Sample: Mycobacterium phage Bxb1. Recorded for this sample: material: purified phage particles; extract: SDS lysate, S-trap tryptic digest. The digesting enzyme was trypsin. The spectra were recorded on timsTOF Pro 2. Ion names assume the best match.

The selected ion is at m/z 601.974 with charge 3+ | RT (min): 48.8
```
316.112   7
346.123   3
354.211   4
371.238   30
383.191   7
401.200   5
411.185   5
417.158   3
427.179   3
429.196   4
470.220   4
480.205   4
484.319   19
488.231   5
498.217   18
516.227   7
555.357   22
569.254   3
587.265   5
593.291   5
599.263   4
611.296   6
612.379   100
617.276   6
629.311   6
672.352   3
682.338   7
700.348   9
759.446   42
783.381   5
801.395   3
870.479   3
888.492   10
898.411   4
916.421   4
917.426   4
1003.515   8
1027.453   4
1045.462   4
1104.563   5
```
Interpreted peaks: 371.238: y3 +PVR, 484.319: y4 +L, 555.357: y5 +A, 612.379: y6 +G, 759.446: y7 +F, 888.492: y8 +E, 1003.515: y9 +D, 1104.563: y10 +T, 316.112: b3 +EDA, 429.196: b4 +I, 516.227: b5 +S, 629.311: b6 +L, 700.348: b7 +A, 801.395: b8 +T, 916.421: b9 +D, 1045.462: b10 +E, 354.211: y3-NH3, 870.479: y8-H2O, 411.185: b4-H2O, 498.217: b5-H2O, 611.296: b6-H2O, 682.338: b7-H2O, 783.381: b8-H2O, 898.411: b9-H2O, 1027.453: b10-H2O, 401.200: a4, 488.231: a5, 672.352: a7, 346.123: int(TDE), 417.158: int(ATDE), 917.426: b9 isotope
Best match: EDAISLATDEFGALPVR [secure, 99%]
Elemental formula: C79H126N20O28 | Bond coverage: 12 of 16 | Protein: Major tail protein (19, Q9B0A2) | Location: 154-170 | Species: Mycobacterium phage